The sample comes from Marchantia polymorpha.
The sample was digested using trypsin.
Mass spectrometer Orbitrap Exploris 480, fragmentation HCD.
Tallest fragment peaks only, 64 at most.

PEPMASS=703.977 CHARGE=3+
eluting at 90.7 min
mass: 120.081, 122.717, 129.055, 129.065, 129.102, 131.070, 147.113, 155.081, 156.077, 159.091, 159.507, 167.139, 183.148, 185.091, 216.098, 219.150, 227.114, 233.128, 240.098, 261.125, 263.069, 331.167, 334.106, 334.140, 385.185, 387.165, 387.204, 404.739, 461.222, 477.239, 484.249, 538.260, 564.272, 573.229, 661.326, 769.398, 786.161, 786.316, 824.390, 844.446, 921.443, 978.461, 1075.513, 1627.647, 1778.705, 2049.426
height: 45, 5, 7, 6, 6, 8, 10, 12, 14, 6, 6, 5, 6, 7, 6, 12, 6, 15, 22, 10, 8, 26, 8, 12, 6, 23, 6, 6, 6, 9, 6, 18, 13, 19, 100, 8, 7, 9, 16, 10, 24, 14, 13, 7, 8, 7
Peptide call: [Gln->pyro-Glu]-QQFADM[Oxidation]LDSPGPYPSSSQR
Confidence: 0.99
Mods: cyclisation to pyroglutamate on the N-terminus and oxidation on M6
Calculated mass: 2108.9109 Da
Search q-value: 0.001
Neutral mass: 2108.909 Da
Residues the ladder does not order: Q1-Q2, A4-D5, M6-S9, S16-R19
Fragment matches:
immonium F: 120.081
int(PG): 155.081
int(SP): 185.091
int(SQ): 216.098
b2: 240.098
int(M[Oxidation]L): 261.125
int(DM[Oxidation]): 263.069
y6(2+): 331.167
int(ADM[Oxidation]): 334.106
int(FAD): 334.140
b3: 387.165
y8(2+): 461.222
y4: 477.239
y10(2+): 538.260
y5: 564.272
b5: 573.229
y6: 661.326
y7: 824.390
y8: 921.443
y9: 978.461
y10: 1075.513